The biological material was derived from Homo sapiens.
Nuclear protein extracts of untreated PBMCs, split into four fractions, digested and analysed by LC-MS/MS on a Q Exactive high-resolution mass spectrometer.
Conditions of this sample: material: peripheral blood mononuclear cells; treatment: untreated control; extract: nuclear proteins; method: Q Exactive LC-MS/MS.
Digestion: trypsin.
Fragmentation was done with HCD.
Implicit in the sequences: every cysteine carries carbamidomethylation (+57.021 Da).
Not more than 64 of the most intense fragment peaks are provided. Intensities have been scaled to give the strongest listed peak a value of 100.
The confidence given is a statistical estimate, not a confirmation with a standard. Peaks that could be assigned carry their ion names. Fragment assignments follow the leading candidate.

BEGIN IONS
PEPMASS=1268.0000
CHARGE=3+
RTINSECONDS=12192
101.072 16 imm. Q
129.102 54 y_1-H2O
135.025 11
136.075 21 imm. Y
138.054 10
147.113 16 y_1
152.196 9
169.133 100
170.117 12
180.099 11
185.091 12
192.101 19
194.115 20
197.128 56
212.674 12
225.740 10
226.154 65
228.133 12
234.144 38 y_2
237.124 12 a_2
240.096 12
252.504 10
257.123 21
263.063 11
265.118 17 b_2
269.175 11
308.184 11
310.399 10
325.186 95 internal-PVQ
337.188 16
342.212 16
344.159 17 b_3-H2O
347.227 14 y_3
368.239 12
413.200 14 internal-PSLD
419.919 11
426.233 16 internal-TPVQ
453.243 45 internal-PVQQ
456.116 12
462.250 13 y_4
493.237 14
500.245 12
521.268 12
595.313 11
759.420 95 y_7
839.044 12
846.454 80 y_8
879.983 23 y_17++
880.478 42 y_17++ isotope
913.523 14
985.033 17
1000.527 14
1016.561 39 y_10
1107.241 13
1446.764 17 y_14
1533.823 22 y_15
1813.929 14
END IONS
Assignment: YTPVQQGPVGVNVTYGGDPIPKSPFSVAVSPSLDLSK as its M+1 isotope 0.90
Molecular formula: C173H270N42O54 | Intensity explained: 52% | Bond coverage: 11 of 36 | Protein: Filamin-A (FLNA, P21333) | Location: 937-973 | Order taken from the database: Y1-T2, P3-I20, P21-K22, P24-V27, A28-V29, P31-L33